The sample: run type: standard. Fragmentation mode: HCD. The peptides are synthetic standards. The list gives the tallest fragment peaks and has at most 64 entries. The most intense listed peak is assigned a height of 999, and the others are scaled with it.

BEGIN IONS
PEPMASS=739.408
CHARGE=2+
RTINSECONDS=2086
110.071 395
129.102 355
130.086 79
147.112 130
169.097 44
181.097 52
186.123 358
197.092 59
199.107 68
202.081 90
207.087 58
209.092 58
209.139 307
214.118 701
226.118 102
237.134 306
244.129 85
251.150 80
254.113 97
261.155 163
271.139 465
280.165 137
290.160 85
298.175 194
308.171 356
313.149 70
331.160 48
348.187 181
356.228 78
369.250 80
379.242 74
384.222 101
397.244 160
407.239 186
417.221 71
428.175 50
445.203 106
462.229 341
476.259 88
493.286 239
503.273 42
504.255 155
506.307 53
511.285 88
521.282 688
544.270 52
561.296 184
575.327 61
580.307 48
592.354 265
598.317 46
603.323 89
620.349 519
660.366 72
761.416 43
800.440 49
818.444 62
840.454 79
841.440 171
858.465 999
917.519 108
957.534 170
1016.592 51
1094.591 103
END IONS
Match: NVGIHVPTVVNSNK
Estimated probability: 0.99
Runners-up: none found
PTMs: none
Monoisotopic mass: 1476.8049 Da
Bonds covered: 12 of 13
Neutral mass: 1476.801 Da
Order taken from the database: N1-V2
Fragment assignments:
858.465: y8+
214.118: b2+
521.282: b5+
620.349: b6+
271.139: b3+
110.071: imm(H)
186.123: a2+
308.171: int(GIH)
129.102: y1-H2O+
462.229: y4+
209.139: int(HV-CO)
237.134: int(HV)
592.354: a6+
493.286: a5+
298.175: int(VPT)
407.239: int(VGIH)
561.296: y5+
348.187: y3+
841.440: y8-NH3+
957.534: y9+
261.155: y2+
397.244: int(VPTV)
504.255: b5-NH3+
280.165: int(VPT-H2O)
147.112: y1+
917.519: b9+
445.203: y4-NH3+
1094.591: y10+
384.222: b4+
254.113: b3-NH3+
202.081: int(NS)
603.323: b6-NH3+
511.285: int(PTVVN)
244.129: y2-NH3+
251.150: int(IH)
130.086: y1-NH3+
840.454: y8-H2O+
356.228: a4+
660.366: y6+
199.107: int(PT)
818.444: b8+
197.092: b2-NH3+
544.270: y5-NH3+
181.097: int(PT-H2O)
1016.592: b10+
800.440: b8-H2O+
331.160: y3-NH3+
598.317: int(PTVVNS)
761.416: y7+
503.273: b5-H2O+